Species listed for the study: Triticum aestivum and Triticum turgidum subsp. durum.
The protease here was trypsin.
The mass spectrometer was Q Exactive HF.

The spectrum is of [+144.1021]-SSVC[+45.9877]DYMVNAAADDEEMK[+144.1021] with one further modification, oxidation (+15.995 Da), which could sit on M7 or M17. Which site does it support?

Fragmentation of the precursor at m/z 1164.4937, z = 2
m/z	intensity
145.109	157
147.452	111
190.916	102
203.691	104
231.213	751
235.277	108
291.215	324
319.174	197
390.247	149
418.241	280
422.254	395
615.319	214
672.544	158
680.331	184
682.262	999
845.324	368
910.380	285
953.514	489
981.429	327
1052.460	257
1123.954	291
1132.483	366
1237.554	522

The modification is located at M7, i.e. [+144.1021]-SSVC[+45.9877]DYM[+15.9949]VNAAADDEEMK[+144.1021]. The ions y_2 at 422.254, y_7 at 981.429 and y_10 at 1237.554 fit M7 and not M17.

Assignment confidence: 0.99
Peaks accounted for:
| m/z | ion |
|---|---|
| 145.11 | whole tag |
| 291.22 | y_1 |
| 319.17 | b_2 |
| 390.25 | a_3 |
| 418.24 | b_3 |
| 422.25 | y_2 |
| 680.33 | y_4 |
| 682.26 | b_5 |
| 845.32 | b_6 |
| 910.38 | y_6 |
| 981.43 | y_7 |
| 1052.46 | y_8 |
| 1132.48 | prec-CH4SO^2 |
| 1237.55 | y_10 |